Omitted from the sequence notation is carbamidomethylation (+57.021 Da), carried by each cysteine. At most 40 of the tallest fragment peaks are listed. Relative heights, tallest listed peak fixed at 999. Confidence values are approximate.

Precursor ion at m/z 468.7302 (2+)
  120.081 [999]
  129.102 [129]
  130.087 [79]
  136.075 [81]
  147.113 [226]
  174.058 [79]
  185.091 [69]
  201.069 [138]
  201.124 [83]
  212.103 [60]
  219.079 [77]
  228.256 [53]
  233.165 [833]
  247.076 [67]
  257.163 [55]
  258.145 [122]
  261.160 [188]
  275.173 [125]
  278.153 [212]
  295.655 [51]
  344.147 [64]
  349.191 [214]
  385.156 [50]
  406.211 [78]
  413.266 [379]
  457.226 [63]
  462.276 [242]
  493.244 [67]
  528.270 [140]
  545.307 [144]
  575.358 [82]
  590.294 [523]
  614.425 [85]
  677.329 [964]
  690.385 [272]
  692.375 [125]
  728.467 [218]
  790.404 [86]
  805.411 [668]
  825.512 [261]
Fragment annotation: 129.102 = y1-H2O, 130.087 = y1-NH3, 147.113 = y1, 219.079 = a2, 247.076 = b2, 278.153 = y2, 344.147 = internal-DDI, 349.191 = y3, 457.226 = internal-DDIL, 462.276 = y4, 575.358 = y5, 690.385 = y6, 805.411 = y7
Rank 1: MDDILAMK
Probability: 99%
Lower-ranked matches: nothing close
Molecular formula: C39H69N9O13S2; Calculated monoisotopic mass: 935.4456 Da; Precursor mass error: +0.2 ppm; Cleavages seen: 7 of 7; Protein's organism: Trichoplusia ni; Measured neutral mass: 935.446 Da; Order not shown by the fragments: none

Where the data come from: Species listed for the study: Spodoptera frugiperda and Trichoplusia ni. Sample details: strain: High Five; material: cells; extract: tryptic peptides, high pH reversed-phase prefractionated; method: MaxQuant Andromeda peak list, HCD FTMS. Digestion of the proteins employed trypsin. Multiply charged fragments may be listed at their singly charged m/z, since the data were charge-deconvoluted.